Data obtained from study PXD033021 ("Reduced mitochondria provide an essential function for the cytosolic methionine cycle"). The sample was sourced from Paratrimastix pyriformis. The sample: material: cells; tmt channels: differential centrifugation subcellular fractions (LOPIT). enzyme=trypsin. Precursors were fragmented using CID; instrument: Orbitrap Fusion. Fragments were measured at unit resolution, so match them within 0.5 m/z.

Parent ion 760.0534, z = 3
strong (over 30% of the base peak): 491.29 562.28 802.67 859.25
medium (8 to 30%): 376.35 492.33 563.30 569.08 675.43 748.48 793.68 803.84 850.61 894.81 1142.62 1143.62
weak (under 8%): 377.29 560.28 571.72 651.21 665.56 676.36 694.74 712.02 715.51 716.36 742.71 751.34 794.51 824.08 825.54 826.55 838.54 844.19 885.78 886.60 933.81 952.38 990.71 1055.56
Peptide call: (+229.16)-FFGPFDDSPSNYLADK(+229.16), probability 99%
Mods: a TMT 6/10/11-plex tag on the N-terminus and a TMT 6/10/11-plex tag on K16
Formula: C101[13C]8H154N20[15N]2O31
Precursor error: +1.1 ppm
Source protein: SUMO-activating enzyme subunit uba-2 (PAPYR_766, A0ABQ8UUE8)
Protein's organism: Paratrimastix pyriformis
Residues whose order the peaks leave open: F2-F5, P9-N11
What each peak is: b12++ at 802.67 | y3 at 562.28 | b13++ at 859.25 | y2 at 491.29 | b14++ at 894.81 | y4 at 675.43 | y8++ at 569.08 | y1 at 376.35 | b8 at 1142.62 | y3 isotope at 563.30 | b12-H2O++ at 793.68 | y2 isotope at 492.33 | y4 isotope at 676.36 | b11-H2O++ at 712.02 | b1 at 377.29 | y5 at 838.54 | b5 at 825.54 | b8++ at 571.72 | b7 at 1055.56